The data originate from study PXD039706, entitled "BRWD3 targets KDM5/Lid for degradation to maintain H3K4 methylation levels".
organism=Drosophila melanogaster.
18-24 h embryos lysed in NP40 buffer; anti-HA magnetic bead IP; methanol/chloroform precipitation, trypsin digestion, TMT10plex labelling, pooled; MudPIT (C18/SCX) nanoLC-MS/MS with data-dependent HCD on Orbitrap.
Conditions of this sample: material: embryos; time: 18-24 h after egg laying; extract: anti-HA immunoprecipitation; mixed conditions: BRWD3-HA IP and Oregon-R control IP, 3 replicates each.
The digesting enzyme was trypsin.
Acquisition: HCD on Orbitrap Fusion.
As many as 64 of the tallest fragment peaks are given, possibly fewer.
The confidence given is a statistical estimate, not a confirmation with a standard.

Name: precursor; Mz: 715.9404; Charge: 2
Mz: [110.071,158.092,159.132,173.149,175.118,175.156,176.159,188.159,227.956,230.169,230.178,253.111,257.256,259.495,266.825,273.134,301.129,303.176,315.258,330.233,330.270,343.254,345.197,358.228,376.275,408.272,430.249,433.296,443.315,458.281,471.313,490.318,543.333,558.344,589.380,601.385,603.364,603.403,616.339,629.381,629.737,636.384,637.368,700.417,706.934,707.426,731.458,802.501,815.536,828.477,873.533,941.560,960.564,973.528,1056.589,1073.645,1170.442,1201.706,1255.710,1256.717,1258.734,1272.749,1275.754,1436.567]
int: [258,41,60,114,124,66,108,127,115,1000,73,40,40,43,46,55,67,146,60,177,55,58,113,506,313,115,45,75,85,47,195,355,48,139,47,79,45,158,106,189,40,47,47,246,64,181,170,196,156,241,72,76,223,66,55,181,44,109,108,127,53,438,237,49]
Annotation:
376.275 y1 +K(+229.16)
490.318 y2 +N
603.403 y3 +I
731.458 y4 +Q
802.501 y5 +A
873.533 y6 +A
960.564 y7 +S
1073.645 y8 +I
358.228 b1 +(+229.16)-Q
471.313 b2 +I
558.344 b3 +S
629.381 b4 +A
700.417 b5 +A
828.477 b6 +Q
941.560 b7 +I
330.233 a1
443.315 a2
601.385 a4
706.934 p-H2O(2+)
707.426 p-NH3(2+)
230.169 cleaved tag
Candidate: (+229.16)-QISAAQINK(+229.16) (secure, 99%)
PTMs: a TMT 6/10/11-plex tag on the N-terminus and a TMT 6/10/11-plex tag on K9 | Share of listed intensity explained: 55% | Cleavages seen: 8 of 8 | From protein: Regulator of nonsense transcripts 1 homolog (Upf1, Q9VYS3) | Protein positions: 233-241 | Organism: Drosophila melanogaster